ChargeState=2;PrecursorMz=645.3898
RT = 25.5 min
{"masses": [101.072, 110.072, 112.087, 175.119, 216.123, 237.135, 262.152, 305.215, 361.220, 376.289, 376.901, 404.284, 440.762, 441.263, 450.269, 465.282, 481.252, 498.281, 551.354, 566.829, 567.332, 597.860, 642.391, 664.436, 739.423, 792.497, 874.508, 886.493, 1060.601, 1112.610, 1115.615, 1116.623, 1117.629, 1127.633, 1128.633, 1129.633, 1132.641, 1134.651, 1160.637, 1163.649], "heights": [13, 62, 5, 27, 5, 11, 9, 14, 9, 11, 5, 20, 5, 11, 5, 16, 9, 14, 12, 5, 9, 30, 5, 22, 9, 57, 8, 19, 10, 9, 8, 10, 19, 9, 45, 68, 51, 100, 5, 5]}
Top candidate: [TMTpro]-VFLQHVSR (confidence 99%)
Chemical formula: C53[13C]7H97N15[15N]2O14 | Theoretical neutral mass: 1288.7576 Da | Mass error: +5.7 ppm | Share of listed intensity explained: 43% | Bond coverage: 7 of 7 | Taxon: Mus musculus | Observed mass: 1288.765 Da
Peak assignments:
175.119  y1 +R
262.152  y2 +S
361.220  y3 +V
498.281  y4 +H
739.423  y6 +LQ
886.493  y7 +F
404.284  b1 +[TMTpro]-V
551.354  b2 +F
664.436  b3 +L
792.497  b4 +Q
465.282  b5²⁺ +H
481.252  y4-NH3
376.289  a1
101.072  Imm-Q
110.072  Imm-H
112.087  Imm-R-NH3
305.215  whole tag

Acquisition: Organism: Mus musculus. The sample: run type: fraction series; material: white adipose tissue; fraction: basic pH reverse phase fraction 40. The sample was digested using trypsin. MS instrument: Q Exactive HF | fragmentation: HCD.